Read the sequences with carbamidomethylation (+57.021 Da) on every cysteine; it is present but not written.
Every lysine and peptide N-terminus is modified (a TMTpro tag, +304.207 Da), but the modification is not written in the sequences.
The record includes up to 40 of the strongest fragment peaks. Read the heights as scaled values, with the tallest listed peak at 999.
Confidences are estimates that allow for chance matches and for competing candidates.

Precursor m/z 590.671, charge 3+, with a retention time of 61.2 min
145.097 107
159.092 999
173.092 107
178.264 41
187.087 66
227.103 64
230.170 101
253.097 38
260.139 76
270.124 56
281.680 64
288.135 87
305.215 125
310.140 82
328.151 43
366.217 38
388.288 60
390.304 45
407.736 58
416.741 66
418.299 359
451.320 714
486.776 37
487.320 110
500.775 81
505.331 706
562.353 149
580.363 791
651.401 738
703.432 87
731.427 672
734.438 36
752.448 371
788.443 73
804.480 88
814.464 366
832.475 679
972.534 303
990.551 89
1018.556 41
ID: LSPETWTAEK
Confidence in the match: 0.99
Calculated mass: 1768.9856 Da; Matched intensity: 88%; Backbone bonds with an ion: 8 of 9; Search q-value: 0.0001; Species: Mus musculus; Observed mass: 1768.991 Da; Residues whose order the peaks leave open: P3-E4
Matched peaks:
145.097 107 TA-CO internal
159.092 999 imm(W)
173.092 107 TA internal
178.264 41 ?
187.087 66 ?
227.103 64 PE internal
230.170 101 ?
253.097 38 ?
260.139 76 TW-CO internal
270.124 56 TW-H2O internal
281.680 64 y2-H2O++
288.135 87 TW internal
305.215 125 tag ion
310.140 82 PET-H2O internal
328.151 43 PET internal
366.217 38 ?
388.288 60 ?
390.304 45 a1
407.736 58 ?
416.741 66 ?
418.299 359 b1
451.320 714 y1
486.776 37 ?
487.320 110 b2-H2O
500.775 81 ?
505.331 706 b2
562.353 149 y2-H2O
580.363 791 y2
651.401 738 y3
703.432 87 a4
731.427 672 b4
734.438 36 y4-H2O
752.448 371 y4
788.443 73 ?
804.480 88 a5
814.464 366 b5-H2O
832.475 679 b5
972.534 303 ?
990.551 89 ?
1018.556 41 b6

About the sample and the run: organism=Mus musculus. Digestion was done with trypsin. MS2 spectra: HCD, acquired on Orbitrap Fusion Lumos.